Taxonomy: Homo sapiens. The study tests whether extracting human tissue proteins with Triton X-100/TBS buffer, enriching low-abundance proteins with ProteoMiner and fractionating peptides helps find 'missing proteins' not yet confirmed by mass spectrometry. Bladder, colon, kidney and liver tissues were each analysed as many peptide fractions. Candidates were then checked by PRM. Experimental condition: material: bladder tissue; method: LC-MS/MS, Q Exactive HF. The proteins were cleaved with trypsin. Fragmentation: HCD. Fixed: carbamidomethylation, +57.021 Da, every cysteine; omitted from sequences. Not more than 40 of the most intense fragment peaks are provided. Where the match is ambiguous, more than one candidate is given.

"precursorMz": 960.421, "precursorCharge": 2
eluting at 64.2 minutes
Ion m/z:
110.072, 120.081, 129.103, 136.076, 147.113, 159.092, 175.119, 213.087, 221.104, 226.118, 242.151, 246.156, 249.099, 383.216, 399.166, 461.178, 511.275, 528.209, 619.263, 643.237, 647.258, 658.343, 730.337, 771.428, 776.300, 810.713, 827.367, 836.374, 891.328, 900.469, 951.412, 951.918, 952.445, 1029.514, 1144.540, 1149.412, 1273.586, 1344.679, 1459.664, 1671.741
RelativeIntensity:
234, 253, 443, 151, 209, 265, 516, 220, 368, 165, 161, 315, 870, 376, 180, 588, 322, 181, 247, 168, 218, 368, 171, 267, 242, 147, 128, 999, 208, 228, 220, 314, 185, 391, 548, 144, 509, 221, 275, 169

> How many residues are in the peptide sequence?
Length: 15 residues.

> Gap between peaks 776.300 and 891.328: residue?
A difference of 115.028 is observed; it matches aspartate (D), residue mass 115.027.

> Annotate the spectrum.
* 110.072 = imm. H
* 120.081 = imm. F
* 159.092 = imm. W
* 175.119 = y1
* 213.087 = internal PD
* 221.104 = a2
* 246.156 = y2
* 249.099 = b2
* 383.216 = y3
* 399.166 = internal PDW
* 461.178 = b4
* 511.275 = y4
* 528.209 = internal PDWE
* 619.263 = a5
* 643.237 = internal PDWED
* 647.258 = b5
* 658.343 = y5
* 730.337 = y11^2
* 771.428 = y6
* 776.300 = b6
* 827.367 = y13-18^2
* 836.374 = y13^2
* 891.328 = b7
* 900.469 = y7
* 951.412 = precursor-18^2
* 951.918 = precursor-18^2 isotope
* 1029.514 = y8
* 1144.540 = y9
* 1149.412 = b9
* 1273.586 = y10
* 1459.664 = y11
* 1671.741 = y13

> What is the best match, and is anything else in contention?
(pyro)-QHPDWEDEELFQHAR
ID confidence: 99%

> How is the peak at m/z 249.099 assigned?
m/z 249.099 is due to b2, that is, the first 2 residues (QH), charge 1+.

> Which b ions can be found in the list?
b2, b4, b5, b6, b7 and b9.

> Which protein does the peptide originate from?
Dual oxidase 1 (DUOX1, Q9NRD9), residues 266 to 280; the same sequence is also encoded elsewhere (other genes: 1).